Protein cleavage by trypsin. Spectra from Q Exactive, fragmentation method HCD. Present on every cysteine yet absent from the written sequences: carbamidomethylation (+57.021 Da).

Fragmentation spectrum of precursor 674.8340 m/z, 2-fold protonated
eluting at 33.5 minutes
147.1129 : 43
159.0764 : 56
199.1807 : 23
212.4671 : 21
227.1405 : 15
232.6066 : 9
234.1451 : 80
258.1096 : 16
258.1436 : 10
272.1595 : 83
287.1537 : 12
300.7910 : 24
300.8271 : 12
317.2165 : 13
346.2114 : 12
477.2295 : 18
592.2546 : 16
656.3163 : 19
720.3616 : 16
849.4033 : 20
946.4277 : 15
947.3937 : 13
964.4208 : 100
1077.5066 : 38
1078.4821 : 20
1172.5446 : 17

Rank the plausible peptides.
SALIDEKDQDSK
How sure: 0.99
Could also be: n/a

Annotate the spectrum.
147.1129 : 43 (y(1))
159.0764 : 56 (b(2))
199.1807 : 23 (unassigned)
212.4671 : 21 (unassigned)
227.1405 : 15 (unassigned)
232.6066 : 9 (unassigned)
234.1451 : 80 (y(2))
258.1096 : 16 (unassigned)
258.1436 : 10 (int(EK))
272.1595 : 83 (b(3))
287.1537 : 12 (unassigned)
300.7910 : 24 (unassigned)
300.8271 : 12 (unassigned)
317.2165 : 13 (unassigned)
346.2114 : 12 (unassigned)
477.2295 : 18 (y(4))
592.2546 : 16 (y(5))
656.3163 : 19 (unassigned)
720.3616 : 16 (unassigned)
849.4033 : 20 (y(7))
946.4277 : 15 (unassigned)
947.3937 : 13 (y(8)-NH3)
964.4208 : 100 (y(8))
1077.5066 : 38 (y(9))
1078.4821 : 20 (unassigned)
1172.5446 : 17 (unassigned)

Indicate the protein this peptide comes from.
Glutaredoxin-related protein 5, mitochondrial (Glrx5, D4ADD7), residues 203 to 214.